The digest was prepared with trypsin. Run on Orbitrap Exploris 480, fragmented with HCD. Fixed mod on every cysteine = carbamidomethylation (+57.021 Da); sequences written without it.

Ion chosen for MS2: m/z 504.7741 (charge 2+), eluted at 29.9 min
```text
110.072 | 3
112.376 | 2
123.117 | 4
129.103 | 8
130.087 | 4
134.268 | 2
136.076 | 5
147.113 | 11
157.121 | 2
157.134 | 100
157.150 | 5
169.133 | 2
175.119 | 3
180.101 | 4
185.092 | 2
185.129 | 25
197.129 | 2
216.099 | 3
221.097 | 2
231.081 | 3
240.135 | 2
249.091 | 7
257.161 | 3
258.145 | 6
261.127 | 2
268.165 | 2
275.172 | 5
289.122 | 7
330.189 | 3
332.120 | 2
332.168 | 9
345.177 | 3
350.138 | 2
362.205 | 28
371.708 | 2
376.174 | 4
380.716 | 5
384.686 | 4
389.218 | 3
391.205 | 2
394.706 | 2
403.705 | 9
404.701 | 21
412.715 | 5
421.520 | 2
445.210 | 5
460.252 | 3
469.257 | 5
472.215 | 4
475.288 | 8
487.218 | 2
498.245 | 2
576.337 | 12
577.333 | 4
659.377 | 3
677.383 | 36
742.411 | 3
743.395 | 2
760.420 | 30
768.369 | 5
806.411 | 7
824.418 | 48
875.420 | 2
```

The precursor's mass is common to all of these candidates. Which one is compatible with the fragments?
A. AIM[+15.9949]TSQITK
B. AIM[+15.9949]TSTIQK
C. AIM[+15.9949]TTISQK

Answer: C, AIM[+15.9949]TTISQK. How many b and y ions match? 8 for A, 9 for B and 11 for C.

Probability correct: 99%
Marked peaks: 129.103 (y1-H2O) | 130.087 (y1-NH3) | 147.113 (y1) | 157.134 (a2) | 185.129 (b2) | 216.099 (internal-SQ) | 221.097 (internal-M[+15.9949]T-CO) | 231.081 (internal-M[+15.9949]T-H2O) | 249.091 (internal-M[+15.9949]T) | 257.161 (y2-H2O) | 258.145 (y2-NH3) | 261.127 (internal-IM[+15.9949]) | 268.165 (b3-CH4SO) | 275.172 (y2) | 330.189 (y6-H2O^2) | 332.168 (b3) | 345.177 (y3-NH3) | 350.138 (internal-M[+15.9949]TT) | 362.205 (y3) | 380.716 (y7-CH4SO^2) | 403.705 (y7-H2O^2) | 412.715 (y7^2) | 460.252 (y8-H2O^2) | 469.257 (y8^2) | 475.288 (y4) | 576.337 (y5) | 659.377 (y6-H2O) | 677.383 (y6) | 760.420 (y7-CH4SO) | 806.411 (y7-H2O) | 824.418 (y7)